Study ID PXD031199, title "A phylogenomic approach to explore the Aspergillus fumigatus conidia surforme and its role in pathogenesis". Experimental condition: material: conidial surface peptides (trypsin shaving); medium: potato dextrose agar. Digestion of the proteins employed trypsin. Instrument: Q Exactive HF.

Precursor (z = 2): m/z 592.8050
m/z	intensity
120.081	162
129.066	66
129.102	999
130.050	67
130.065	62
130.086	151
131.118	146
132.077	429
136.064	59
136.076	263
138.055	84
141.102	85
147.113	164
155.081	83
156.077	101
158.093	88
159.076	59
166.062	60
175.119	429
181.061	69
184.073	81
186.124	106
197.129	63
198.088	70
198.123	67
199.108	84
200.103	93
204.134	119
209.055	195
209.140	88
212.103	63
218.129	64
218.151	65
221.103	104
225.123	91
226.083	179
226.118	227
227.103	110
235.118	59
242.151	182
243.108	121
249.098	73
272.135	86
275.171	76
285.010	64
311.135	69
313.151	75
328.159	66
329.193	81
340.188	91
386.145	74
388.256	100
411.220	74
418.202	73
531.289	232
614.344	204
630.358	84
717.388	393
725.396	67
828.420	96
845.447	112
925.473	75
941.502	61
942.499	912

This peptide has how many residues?
Length: 10 residues.

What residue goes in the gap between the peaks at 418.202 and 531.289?
The spacing of 113.087 matches leucine or isoleucine (L/I), whose residue mass is 113.084.

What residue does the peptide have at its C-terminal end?
Arginine, R.

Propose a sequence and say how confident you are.
* NQPQSVLNER, probability 99%

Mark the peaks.
ion	m/z
y1-NH3	158.09
y1	175.12
b2-NH3	226.08
b2	243.11
internal-PQS	313.15
y3	418.20
y4	531.29
y5	630.36
y6	717.39
y7-NH3	828.42
y7	845.45
y8-NH3	925.47
y8	942.50

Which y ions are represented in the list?
y1, y3, y4, y5, y6, y7 and y8.

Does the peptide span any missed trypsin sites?
None.

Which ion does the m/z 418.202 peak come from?
m/z 418.202 is y3: the last 3 residues (NER), charge 1+.

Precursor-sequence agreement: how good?
Calculated m/z 592.8046 implies an error of +0.8 ppm.